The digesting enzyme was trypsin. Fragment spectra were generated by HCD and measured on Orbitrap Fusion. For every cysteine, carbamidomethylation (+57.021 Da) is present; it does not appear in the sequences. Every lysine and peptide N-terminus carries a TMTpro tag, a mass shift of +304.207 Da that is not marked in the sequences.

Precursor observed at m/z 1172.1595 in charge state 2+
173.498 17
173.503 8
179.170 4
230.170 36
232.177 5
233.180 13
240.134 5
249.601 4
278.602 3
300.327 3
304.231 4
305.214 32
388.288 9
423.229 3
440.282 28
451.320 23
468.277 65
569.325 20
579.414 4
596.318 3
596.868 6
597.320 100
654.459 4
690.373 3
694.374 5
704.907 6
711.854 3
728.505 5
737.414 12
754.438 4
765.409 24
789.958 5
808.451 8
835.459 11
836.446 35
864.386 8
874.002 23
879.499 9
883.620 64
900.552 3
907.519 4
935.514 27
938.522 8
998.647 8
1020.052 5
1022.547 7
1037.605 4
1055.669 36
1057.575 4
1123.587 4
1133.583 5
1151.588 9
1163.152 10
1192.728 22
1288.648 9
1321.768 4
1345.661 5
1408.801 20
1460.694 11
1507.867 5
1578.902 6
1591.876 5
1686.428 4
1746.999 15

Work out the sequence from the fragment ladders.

A neutral mass of 2342.304 Da follows from the precursor at m/z 1172.1595 with charge 2+.

Starting from water plus a proton (19.018), the y series reads from the C-terminus:
y1 451.320: +432.302 = K(+304.21)
y2 883.620: +432.300 = K(+304.21)
y3 998.647: +115.027 = D
y4 1055.669: +57.022 = G
y5 1192.728: +137.059 = H
y6 1321.768: +129.040 = E
y7 1408.801: +87.033 = S
y8 1507.867: +99.066 = V
y9 1578.902: +71.035 = A
y11 1746.999: +168.097 = perhaps A + P (order unknown)
What is left from the last y ion to MH+: 596.31 = perhaps E + Y, after taking off the terminal +304.21 (order unknown)

In the b series, reading runs from the N-terminus and begins at a proton (1.007):
b1 468.277: +467.270 = Y with the terminal +304.21
b2 597.320: +129.043 = E
b3 694.374: +97.054 = P
b4 765.409: +71.035 = A
b5 836.446: +71.037 = A
b6 935.514: +99.068 = V
b7 1022.547: +87.033 = S
b8 1151.588: +129.041 = E
b9 1288.648: +137.060 = H
b10 1345.661: +57.013 = G
b11 1460.694: +115.033 = D
(MH+ - H2O) less the final b ion: 864.61 = possibly K(+304.21) + K(+304.21)

Answer: the peptide is YEPAAVSEHGDKK, with calculated mass 2342.305 Da.

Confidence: 99%
Fragment annotation: [(240.134, "PAA internal"), (305.214, "cleaved tag"), (440.282, "a1"), (451.320, "y1"), (468.277, "b1"), (569.325, "a2"), (597.320, "b2"), (694.374, "b3"), (704.907, "y7++"), (737.414, "a4"), (754.438, "y8++"), (765.409, "b4"), (789.958, "y9++"), (808.451, "a5"), (836.446, "b5"), (874.002, "y11++"), (883.620, "y2"), (907.519, "a6"), (935.514, "b6"), (938.522, "y12++"), (998.647, "y3"), (1022.547, "b7"), (1055.669, "y4"), (1123.587, "a8"), (1133.583, "b8-H2O"), (1151.588, "b8"), (1163.152, "parent-H2O++"), (1192.728, "y5"), (1288.648, "b9"), (1321.768, "y6"), (1345.661, "b10"), (1408.801, "y7"), (1460.694, "b11"), (1507.867, "y8"), (1578.902, "y9"), (1746.999, "y11")]